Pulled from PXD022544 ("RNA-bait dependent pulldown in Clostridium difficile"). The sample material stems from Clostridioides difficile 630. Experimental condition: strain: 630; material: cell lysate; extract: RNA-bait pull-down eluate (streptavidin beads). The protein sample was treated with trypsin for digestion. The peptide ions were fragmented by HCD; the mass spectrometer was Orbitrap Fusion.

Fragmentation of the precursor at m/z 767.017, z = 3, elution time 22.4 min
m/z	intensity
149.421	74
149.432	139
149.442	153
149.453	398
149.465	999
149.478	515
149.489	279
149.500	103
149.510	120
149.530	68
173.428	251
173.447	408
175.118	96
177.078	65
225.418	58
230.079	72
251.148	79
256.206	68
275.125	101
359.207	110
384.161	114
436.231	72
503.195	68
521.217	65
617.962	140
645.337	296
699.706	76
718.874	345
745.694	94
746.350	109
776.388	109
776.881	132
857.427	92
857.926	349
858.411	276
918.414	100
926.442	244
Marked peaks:
  175.12 y1
  359.21 y3
  645.34 y12(2+)
  718.87 y13(2+)
  776.39 y14(2+)
  857.93 y15(2+)
  926.44 y16(2+)
  745.69 parent-CH4SO(3+)
Candidates, best first:
#1 YM(+15.99)HHYN(+0.98)FPAYSVGEARPSR (0.80)
#2 YMH(+15.99)HYN(+0.98)FPAYSVGEARPSR (0.10)
These differ only in where the modification sits.
From protein: Polyribonucleotide nucleotidyltransferase (pnp, Q18BI4) | Protein's organism: Clostridioides difficile | Observed mass: 2298.029 Da